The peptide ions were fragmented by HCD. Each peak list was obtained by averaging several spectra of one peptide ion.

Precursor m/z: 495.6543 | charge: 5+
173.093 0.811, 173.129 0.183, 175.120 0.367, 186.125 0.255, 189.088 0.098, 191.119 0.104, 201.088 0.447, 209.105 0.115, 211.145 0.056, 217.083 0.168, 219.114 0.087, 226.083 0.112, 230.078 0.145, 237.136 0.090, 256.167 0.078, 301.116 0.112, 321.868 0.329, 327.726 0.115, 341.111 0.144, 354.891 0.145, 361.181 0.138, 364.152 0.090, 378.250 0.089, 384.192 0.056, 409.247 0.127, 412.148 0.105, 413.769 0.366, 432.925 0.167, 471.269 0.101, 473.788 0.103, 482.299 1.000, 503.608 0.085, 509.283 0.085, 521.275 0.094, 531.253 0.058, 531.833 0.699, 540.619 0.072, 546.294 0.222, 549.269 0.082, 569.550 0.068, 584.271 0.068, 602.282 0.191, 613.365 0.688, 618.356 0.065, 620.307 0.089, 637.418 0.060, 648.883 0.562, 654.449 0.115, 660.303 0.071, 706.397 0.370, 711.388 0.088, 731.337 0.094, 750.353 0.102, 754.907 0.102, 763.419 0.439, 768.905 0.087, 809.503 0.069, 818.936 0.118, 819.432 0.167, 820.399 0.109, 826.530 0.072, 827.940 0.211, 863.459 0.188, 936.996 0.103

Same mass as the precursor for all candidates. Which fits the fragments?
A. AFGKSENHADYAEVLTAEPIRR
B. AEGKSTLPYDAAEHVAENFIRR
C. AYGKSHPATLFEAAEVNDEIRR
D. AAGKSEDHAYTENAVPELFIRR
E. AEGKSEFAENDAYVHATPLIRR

Candidate E. Per candidate, the matched b and y ions number 4 for A, 2 for B, 2 for C, 1 for D and 23 for E.

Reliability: 99%
Assignments:
y1 175.120
y5 654.449
y5^2 327.726
y6^2 378.250
y7 826.530
y7^2 413.769
y8^2 482.299
y8^3 321.868
y9^2 531.833
y9^3 354.891
y10^2 613.365
y10^3 409.247
y11^2 648.883
y11^3 432.925
y12^2 706.397
y12^3 471.269
y13^2 763.419
y13^3 509.283
y14^2 827.940
y15^2 863.459
y16^2 936.996
b2 201.088
b6 602.282
y5-NH3 637.418
y7-NH3 809.503
y8-NH3^2 473.788
y13-NH3^2 754.907
y14-H2O^2 818.936
y14-NH3^2 819.432
b6-H2O 584.271
b7-H2O 731.337
a2 173.093
internal GK 186.125
internal SE-CO 189.088
internal FA-CO 191.119
internal HA 209.105
internal PL 211.145
internal SE 217.083
internal FA 219.114
internal ND 230.078
internal VH 237.136
internal NDA 301.116
internal SEF 364.152